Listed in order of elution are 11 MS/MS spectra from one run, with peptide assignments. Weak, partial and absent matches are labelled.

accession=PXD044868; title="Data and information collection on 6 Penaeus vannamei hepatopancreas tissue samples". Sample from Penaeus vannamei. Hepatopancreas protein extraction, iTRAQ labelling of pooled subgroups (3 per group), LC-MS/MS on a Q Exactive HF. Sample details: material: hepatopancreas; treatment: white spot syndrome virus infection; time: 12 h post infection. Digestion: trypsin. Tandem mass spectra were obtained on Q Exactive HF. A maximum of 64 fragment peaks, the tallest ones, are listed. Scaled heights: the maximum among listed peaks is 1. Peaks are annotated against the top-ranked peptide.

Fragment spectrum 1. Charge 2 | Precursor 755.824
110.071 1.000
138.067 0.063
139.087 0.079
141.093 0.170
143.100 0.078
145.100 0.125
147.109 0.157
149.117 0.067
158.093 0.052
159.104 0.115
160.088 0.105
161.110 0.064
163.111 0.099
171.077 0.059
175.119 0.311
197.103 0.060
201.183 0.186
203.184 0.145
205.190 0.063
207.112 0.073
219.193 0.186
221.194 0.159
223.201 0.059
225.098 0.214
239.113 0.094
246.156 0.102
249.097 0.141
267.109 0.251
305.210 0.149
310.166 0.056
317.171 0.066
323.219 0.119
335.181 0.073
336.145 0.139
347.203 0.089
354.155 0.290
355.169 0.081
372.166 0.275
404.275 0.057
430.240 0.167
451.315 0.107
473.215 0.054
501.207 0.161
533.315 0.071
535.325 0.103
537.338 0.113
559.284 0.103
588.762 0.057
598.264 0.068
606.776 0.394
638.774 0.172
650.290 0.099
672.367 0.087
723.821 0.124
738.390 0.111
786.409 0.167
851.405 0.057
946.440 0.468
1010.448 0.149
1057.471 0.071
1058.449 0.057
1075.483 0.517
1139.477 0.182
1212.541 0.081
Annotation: 175.119 y1 +R; 246.156 y2 +A; 347.203 y3 +T; 1010.448 y8; 1139.477 y9 +E; 638.774 y10^2+ +H; 372.166 b3 +FSH; 501.207 b4 +E; 158.093 y1-NH3; 430.240 y4-CH4SO; 559.284 y5-CH4SO; 672.367 y6-CH4SO; 786.409 y7-CH4SO; 946.440 y8-CH4SO; 1075.483 y9-CH4SO; 1212.541 y10-CH4SO; 606.776 y10-CH4SO^2+; 354.155 b3-H2O; 207.112 a2; 473.215 a4; 723.821 precursor-CH4SO^2+; 110.071 imm(H)
Candidate: FSHEC[+57.0215]NLEM[+15.9949]TAR (almost certain, 99%)
Source protein: Angiotensin-converting enzyme (C7M84_002895, A0A3R7PPB7) | Location: 8-19 | Species: Penaeus vannamei | Neutral mass: 1509.633 Da

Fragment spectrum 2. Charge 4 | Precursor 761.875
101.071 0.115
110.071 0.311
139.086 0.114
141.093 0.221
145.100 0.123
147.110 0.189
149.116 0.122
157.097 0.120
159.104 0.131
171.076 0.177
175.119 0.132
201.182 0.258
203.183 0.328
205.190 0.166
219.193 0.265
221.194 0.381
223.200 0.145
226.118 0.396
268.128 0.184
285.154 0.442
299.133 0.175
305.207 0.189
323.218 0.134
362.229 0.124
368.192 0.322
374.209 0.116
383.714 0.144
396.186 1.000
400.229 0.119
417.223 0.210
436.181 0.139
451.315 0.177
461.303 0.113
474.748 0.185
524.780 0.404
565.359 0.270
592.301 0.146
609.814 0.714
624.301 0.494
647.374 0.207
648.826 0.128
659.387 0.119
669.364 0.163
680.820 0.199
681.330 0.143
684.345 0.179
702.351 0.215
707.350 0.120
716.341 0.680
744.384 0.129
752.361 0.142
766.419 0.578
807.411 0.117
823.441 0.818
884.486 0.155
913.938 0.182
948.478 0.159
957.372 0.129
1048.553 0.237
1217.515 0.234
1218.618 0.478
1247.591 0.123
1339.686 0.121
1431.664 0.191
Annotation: 175.119 y1 +R; 400.229 y4 +AGP; 669.364 y7 +P[+15.9949]GV; 766.419 y8 +P; 383.714 y8^2+; 823.441 y9 +G; 1048.553 y11 +PQ; 524.780 y11^2+; 1218.618 y13 +P[+15.9949]G; 609.814 y13^2+; 702.351 y15^2+ +GQ; 807.411 y17^2+ +PP[+15.9949]; 647.374 b3 +[+304.2054]-RGE; 948.478 b6 +PGM[+15.9949]; 474.748 b6^2+; 1247.591 b9 +P[+15.9949]GE; 624.301 b9^2+; 680.820 b10^2+ +P[+15.9949]; 1431.664 b11 +A; 716.341 b11^2+; 913.938 b15^2+; 884.486 b6-CH4SO; 707.350 b11-H2O^2+; 157.097 internal-GV; 171.076 internal-P[+15.9949]G; 226.118 internal-PQ; 268.128 internal-PP[+15.9949]G; 285.154 internal-GVAG; 299.133 internal-P[+15.9949]GQ; 396.186 internal-PP[+15.9949]GQ; 101.071 imm(Q)
Candidate: [+304.2054]-RGEPGM[+15.9949]P[+15.9949]GEP[+15.9949]APP[+15.9949]GQP[+15.9949]GPQGPP[+15.9949]GVAGPR (less likely, 30%); [+304.2054]-RGEP[+15.9949]GMP[+15.9949]GEP[+15.9949]AP[+15.9949]PGQP[+15.9949]GPQGPP[+15.9949]GVAGPR (less likely, 5%); other (more likely than not, 65%)
Neutral mass: 3043.471 Da

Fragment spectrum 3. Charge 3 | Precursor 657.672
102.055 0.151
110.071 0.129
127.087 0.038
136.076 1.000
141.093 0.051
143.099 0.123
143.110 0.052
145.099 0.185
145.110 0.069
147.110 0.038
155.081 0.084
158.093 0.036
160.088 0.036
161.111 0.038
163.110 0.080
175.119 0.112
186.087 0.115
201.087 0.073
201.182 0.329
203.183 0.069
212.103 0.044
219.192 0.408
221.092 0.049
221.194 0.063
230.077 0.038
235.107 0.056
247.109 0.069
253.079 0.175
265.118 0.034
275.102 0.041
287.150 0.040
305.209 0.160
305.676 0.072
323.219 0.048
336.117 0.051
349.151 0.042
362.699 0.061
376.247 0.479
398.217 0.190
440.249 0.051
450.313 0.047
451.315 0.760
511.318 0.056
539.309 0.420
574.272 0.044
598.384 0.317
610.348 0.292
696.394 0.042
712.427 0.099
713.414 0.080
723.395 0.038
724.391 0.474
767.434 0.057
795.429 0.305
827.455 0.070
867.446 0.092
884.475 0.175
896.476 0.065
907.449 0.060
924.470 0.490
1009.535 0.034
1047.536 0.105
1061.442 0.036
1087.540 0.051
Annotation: 451.315 y1 +K[+304.2054]; 598.384 y2 +F; 713.414 y3 +N[+0.9840]; 827.455 y4 +N; 884.475 y5 +G; 1047.536 y6 +Y; 376.247 b1 +[+304.2054]-A; 539.309 b2 +Y; 610.348 b3 +A; 724.391 b4 +N; 795.429 b5 +A; 924.470 b6 +E; 1087.540 b7 +Y; 867.446 y5-NH3; 907.449 b6-NH3; 511.318 a2; 696.394 a4; 767.434 a5; 896.476 a6; 158.093 internal-AN-CO; 186.087 internal-AN; 201.087 internal-AE; 221.092 internal-YG; 230.077 internal-NN[+0.9840]; 235.107 internal-YA; 349.151 internal-YAN; 102.055 imm(E); 136.076 imm(Y); 305.209 cleaved tag
Candidate: [+304.2054]-AYANAEYGNN[+0.9840]FK[+304.2054] (more likely than not, 65%); [+304.2054]-AYANAEYGN[+0.9840]NFK[+304.2054] (less likely, 30%)
Source protein: Beta-1,3-glucan binding protein (C7M84_011250, A0A423T1V1) | Location: 1363-1374 | Species: Penaeus vannamei | Neutral mass: 1969.994 Da

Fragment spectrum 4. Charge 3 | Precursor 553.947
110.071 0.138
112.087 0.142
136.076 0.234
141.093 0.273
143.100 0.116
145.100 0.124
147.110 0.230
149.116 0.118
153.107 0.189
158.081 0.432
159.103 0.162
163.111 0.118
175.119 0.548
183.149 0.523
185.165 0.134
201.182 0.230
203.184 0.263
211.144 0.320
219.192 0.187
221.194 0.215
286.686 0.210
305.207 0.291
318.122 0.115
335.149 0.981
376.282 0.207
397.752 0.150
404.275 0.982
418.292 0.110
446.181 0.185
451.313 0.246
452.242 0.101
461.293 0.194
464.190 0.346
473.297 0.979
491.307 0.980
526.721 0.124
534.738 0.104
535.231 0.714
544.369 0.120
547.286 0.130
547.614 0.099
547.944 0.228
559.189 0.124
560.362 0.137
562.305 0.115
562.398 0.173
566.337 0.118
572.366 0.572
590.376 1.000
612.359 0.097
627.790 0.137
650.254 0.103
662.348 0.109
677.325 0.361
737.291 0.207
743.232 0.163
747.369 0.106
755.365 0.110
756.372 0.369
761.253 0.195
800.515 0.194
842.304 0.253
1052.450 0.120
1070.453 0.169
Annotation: 175.119 y1 +R; 335.149 y2 +C[+57.0215]; 464.190 y3 +E; 535.231 y4 +A; 761.253 y6 +SD[+23.9581]; 1070.453 y9 +PIV; 404.275 b1 +[+304.2054]-V; 491.307 b2 +S; 590.376 b3 +V; 800.515 b5 +PI; 318.122 y2-NH3; 446.181 y3-H2O; 743.232 y6-H2O; 842.304 y7-H2O; 1052.450 y9-H2O; 526.721 y9-H2O^2+; 473.297 b2-H2O; 572.366 b3-H2O; 376.282 a1; 547.944 precursor-H2O^3+; 183.149 internal-PI-CO; 211.144 internal-PI; 112.087 imm(R-NH3)
Candidate: [+304.2054]-VSVPIVSDAEC[+57.0215]R, carrying an aluminium ion in place of three protons (+23.958 Da) at an undetermined site (highly likely, 90%)
Neutral mass: 1658.819 Da

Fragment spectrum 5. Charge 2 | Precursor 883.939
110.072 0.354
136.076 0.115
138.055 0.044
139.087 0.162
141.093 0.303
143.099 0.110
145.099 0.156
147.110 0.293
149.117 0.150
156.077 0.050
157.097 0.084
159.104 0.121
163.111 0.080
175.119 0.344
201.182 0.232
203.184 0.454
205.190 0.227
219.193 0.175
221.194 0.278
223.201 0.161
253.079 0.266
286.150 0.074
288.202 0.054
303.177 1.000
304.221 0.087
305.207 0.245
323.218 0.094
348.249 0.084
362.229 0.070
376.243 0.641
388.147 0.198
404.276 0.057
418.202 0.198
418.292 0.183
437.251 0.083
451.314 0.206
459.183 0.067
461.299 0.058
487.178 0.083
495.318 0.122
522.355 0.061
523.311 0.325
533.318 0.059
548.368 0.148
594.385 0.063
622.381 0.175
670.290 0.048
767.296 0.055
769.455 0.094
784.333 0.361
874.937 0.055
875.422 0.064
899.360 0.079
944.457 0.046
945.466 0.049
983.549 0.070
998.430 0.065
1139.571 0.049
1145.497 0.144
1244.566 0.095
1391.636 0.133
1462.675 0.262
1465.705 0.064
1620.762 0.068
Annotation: 175.119 y1 +R; 303.177 y2 +Q; 418.202 y3 +N[+0.9840]; 670.290 y5 +HD; 784.333 y6 +N; 899.360 y7 +D; 998.430 y8 +V; 1145.497 y9 +F; 1244.566 y10 +V; 1391.636 y11 +F; 622.381 b3 +[+304.2054]-AFV; 769.455 b4 +F; 983.549 b6 +VD; 286.150 y2-NH3; 495.318 a2; 874.937 precursor-H2O^2+; 875.422 precursor-NH3^2+; 110.072 imm(H)
Candidate: [+304.2054]-AFVFVDNHDN[+0.9840]QR (almost certain, 99%)
Neutral mass: 1765.863 Da

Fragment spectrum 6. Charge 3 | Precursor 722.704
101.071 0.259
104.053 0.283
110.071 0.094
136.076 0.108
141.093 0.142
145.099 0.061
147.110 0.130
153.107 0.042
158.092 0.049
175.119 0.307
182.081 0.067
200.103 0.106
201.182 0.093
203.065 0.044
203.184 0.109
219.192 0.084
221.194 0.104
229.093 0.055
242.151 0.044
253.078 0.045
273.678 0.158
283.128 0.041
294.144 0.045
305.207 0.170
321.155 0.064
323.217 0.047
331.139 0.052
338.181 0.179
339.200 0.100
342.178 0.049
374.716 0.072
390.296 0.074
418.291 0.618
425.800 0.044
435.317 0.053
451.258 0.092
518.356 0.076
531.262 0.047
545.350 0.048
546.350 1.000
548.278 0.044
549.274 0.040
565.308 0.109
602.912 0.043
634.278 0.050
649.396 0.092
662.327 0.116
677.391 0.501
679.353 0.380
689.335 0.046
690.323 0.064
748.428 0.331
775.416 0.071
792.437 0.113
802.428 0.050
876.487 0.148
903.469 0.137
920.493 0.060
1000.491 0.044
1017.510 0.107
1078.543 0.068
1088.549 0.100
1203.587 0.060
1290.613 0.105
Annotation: 175.119 y1 +R; 338.181 y2 +Y; 451.258 y3 +L; 565.308 y4 +N; 679.353 y5 +N; 792.437 y6 +I; 920.493 y7 +Q; 1017.510 y8 +N[-17.0265]; 1088.549 y9 +A; 1203.587 y10 +D; 1290.613 y11 +S; 418.291 b1 +[+304.2054]-L; 546.350 b2 +Q; 677.391 b3 +M; 748.428 b4 +A; 876.487 b5 +Q; 1078.543 b7 +SD; 158.092 y1-NH3; 321.155 y2-NH3; 548.278 y4-NH3; 662.327 y5-NH3; 775.416 y6-NH3; 903.469 y7-NH3; 1000.491 y8-NH3; 390.296 a1; 518.356 a2; 649.396 a3; 200.103 internal-AQ; 203.065 internal-SD; 229.093 internal-NN; 242.151 internal-QI; 342.178 internal-INN; 101.071 imm(Q); 104.053 imm(M); 136.076 imm(Y)
Candidate: [+304.2054]-LQMAQSDAN[-17.0265]QINNLYR (more likely than not, 65%); [+304.2054]-LQMAQSDANQ[-17.0265]INNLYR (less likely, 10%); other (less likely, 25%)
Neutral mass: 2165.090 Da

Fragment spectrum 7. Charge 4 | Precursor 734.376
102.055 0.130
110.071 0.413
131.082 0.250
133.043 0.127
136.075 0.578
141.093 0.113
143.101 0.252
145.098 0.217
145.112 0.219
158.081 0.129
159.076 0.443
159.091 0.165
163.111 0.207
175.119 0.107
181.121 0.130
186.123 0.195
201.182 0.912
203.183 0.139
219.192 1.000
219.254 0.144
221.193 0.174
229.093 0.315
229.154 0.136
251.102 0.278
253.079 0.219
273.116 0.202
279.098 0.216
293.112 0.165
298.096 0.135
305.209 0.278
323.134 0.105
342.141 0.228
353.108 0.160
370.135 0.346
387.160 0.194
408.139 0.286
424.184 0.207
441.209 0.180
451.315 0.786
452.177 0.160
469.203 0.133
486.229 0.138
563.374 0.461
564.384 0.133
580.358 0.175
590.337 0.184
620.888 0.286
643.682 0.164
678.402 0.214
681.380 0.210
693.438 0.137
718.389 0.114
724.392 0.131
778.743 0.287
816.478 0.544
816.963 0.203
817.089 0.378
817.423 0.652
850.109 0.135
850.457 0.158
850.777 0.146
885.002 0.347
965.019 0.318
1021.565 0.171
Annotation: 451.315 y1 +K[+304.2054]; 580.358 y2 +E; 693.438 y3 +L; 563.374 y4^2+ +K[+304.2054]; 620.888 y5^2+ +D; 678.402 y6^2+ +D; 816.478 y8^2+ +YL; 885.002 y9^2+ +H; 590.337 y9^3+; 965.019 y10^2+ +C[+57.0215]; 643.682 y10^3+; 1021.565 y11^2+ +I; 681.380 y11^3+; 724.392 y12^3+ +E; 778.743 y13^3+ +Y; 817.089 y14^3+ +D; 850.109 y15^3+ +V; 159.076 b2 +TG; 273.116 b3 +N; 387.160 b4 +N; 486.229 b5 +V; 370.135 b4-NH3; 469.203 b5-NH3; 131.082 a2; 229.093 internal-NN; 251.102 internal-DY-CO; 279.098 internal-DY; 293.112 internal-YE; 298.096 internal-C[+57.0215]H; 408.139 internal-DYE; 102.055 imm(E); 110.071 imm(H); 133.043 imm(C(cam)); 136.075 imm(Y); 817.423 y14^3+ iso1
Candidate: TGNNVDYEIC[+57.0215]HYLDDK[+304.2054]LEK[+304.2054] (almost certain, 99%)
Neutral mass: 2933.475 Da

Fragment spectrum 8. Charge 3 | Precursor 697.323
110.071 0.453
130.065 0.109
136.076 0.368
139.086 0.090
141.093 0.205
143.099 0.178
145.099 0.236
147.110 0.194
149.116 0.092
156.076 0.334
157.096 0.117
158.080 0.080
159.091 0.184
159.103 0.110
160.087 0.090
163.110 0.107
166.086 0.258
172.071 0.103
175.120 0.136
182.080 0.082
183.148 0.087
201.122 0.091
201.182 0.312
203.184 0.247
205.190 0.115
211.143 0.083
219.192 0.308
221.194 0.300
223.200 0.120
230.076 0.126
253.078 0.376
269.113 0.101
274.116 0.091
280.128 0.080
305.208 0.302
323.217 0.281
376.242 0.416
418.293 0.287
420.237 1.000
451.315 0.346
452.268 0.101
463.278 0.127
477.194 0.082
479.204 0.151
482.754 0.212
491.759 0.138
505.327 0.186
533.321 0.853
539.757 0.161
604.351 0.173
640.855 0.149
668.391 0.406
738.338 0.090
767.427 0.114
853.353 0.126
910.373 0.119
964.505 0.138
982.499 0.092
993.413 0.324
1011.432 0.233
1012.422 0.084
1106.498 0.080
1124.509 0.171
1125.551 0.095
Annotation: 166.086 y1 +F; 280.128 y2 +N; 376.242 b1 +[+304.2054]-A; 463.278 b2 +S; 738.338 b4 +C[+57.0215]D; 853.353 b5 +D; 910.373 b6 +G; 1011.432 b7 +T; 1124.509 b8 +L; 993.413 b7-H2O; 1106.498 b8-H2O; 305.208 cleaved tag
Candidate: [+304.2054]-ASC[+57.0215]DDGTLINDSSLGNF (almost certain, 99%)
Source protein: Leucine rich repeat only protein 3 (A0A2R3SJZ5) | Location: 331-347 | Species: Penaeus vannamei | Neutral mass: 2088.947 Da

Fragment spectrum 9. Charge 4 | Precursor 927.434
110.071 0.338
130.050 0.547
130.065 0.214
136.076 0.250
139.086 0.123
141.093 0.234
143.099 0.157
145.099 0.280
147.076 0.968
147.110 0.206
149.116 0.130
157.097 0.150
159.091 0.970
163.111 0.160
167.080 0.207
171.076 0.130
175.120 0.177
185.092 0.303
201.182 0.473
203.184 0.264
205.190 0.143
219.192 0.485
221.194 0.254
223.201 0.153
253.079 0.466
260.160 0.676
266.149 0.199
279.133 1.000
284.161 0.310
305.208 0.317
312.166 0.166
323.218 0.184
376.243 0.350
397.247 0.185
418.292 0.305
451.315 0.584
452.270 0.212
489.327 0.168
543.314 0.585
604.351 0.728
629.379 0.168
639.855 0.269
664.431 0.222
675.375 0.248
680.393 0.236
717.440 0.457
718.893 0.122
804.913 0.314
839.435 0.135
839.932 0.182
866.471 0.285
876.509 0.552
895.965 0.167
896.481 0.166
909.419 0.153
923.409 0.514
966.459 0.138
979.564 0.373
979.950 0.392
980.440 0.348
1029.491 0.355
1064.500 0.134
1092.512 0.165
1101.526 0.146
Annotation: 175.120 y1 +R; 376.243 b1 +[+304.2054]-A; 489.327 b2 +I; 604.351 b3 +D; 717.440 b4 +I; 639.855 b10^2+; 675.375 b11^2+ +A; 718.893 b12^2+ +S; 804.913 b14^2+ +GD; 266.149 internal-PVS-H2O; 284.161 internal-PVS; 110.071 imm(H); 159.091 imm(W)
Candidate: [+304.2054]-AIDIPAQGHAASGDC[+57.0215]IVSGWGTTSEGGSTPVSC[+57.0215]R with an M+1 precursor (highly likely, 90%)
Source protein: Trypsinogen 1 (C7M84_001934, A0A423TS83) | Location: 130-163 | Species: Penaeus vannamei | Neutral mass: 3705.707 Da (M+1 peak)

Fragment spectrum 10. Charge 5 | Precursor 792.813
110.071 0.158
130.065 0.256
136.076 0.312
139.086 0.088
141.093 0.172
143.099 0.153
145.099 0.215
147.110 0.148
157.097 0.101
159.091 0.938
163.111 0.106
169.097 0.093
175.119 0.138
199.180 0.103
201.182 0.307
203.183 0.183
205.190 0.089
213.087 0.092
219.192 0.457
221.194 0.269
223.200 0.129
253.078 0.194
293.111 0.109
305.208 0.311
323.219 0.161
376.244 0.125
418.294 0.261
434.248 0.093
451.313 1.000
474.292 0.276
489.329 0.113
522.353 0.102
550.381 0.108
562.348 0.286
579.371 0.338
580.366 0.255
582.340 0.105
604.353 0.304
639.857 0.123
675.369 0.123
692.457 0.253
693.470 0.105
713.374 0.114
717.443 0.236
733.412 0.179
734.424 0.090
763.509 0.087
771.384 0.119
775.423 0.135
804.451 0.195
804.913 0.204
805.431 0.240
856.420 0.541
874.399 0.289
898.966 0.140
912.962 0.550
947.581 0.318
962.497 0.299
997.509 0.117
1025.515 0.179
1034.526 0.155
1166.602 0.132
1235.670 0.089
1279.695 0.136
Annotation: 451.313 y1 +K[+304.2054]; 579.371 y2 +Q; 692.457 y3 +L; 763.509 y4 +A; 947.581 y6 +PS; 474.292 y6^2+; 1235.670 y10; 376.244 b1 +[+304.2054]-A; 489.329 b2 +I; 604.353 b3 +D; 717.443 b4 +I; 639.857 b10^2+; 675.369 b11^2+ +A; 804.913 b14^2+ +SGD; 856.420 b15^2+ +C; 912.962 b16^2+ +I; 962.497 b17^2+ +V; 1034.526 b19^2+ +SG; 562.348 y2-NH3; 997.509 b18-NH3^2+; 1025.515 b19-H2O^2+; 169.097 internal-PA; 110.071 imm(H); 159.091 imm(W)
Candidate: [+304.2054]-AIDIPAQGHAASGDCIVSGWGALTEGGSSPSALQK[+304.2054] (almost certain, 99%)
Neutral mass: 3959.029 Da

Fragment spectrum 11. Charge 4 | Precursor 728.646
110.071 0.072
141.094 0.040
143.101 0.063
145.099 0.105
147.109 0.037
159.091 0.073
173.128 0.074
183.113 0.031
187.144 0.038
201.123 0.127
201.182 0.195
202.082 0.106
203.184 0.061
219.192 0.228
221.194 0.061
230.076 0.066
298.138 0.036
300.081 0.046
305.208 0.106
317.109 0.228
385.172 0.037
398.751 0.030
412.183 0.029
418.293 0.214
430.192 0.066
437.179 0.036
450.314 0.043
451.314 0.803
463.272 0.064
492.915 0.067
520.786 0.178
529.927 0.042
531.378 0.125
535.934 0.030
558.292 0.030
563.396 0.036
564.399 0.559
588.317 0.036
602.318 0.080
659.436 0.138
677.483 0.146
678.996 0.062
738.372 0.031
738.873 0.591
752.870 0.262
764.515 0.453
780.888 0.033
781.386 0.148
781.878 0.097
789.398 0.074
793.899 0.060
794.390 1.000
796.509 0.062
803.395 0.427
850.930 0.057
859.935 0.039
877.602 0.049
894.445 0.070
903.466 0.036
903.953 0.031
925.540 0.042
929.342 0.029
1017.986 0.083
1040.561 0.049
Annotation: 451.314 y1 +K[+304.2054]; 564.399 y2 +L; 677.483 y3 +L; 764.515 y4 +S; 877.602 y5 +I; 794.390 y18^3+; 418.293 b1 +[+304.2054]-I; 531.378 b2 +I; 659.436 b3 +Q; 398.751 b4^2+ +H; 925.540 b5 +E; 463.272 b5^2+; 1040.561 b6 +D; 520.786 b6^2+; 602.318 b7^2+ +Y; 752.870 b10^2+ +N[-17.0265]GF; 803.395 b11^2+ +T; 859.935 b12^2+ +I; 1017.986 b15^2+ +SND; 850.930 b12-H2O^2+; 894.445 b13-H2O^2+; 173.128 internal-IS-CO; 183.113 internal-IS-H2O; 201.123 internal-IS; 202.082 internal-SN; 230.076 internal-ND; 317.109 internal-SND; 430.192 internal-ISND; 110.071 imm(H)
Candidate: [+304.2054]-IIQHEDYN[-17.0265]GFTISNDISLLK[+304.2054] (less likely, 35%); [+304.2054]-IIQHEDYN[-17.0265]GFTLSNDISLLK[+304.2054] (less likely, 35%); other (less likely, 30%)
Neutral mass: 2910.555 Da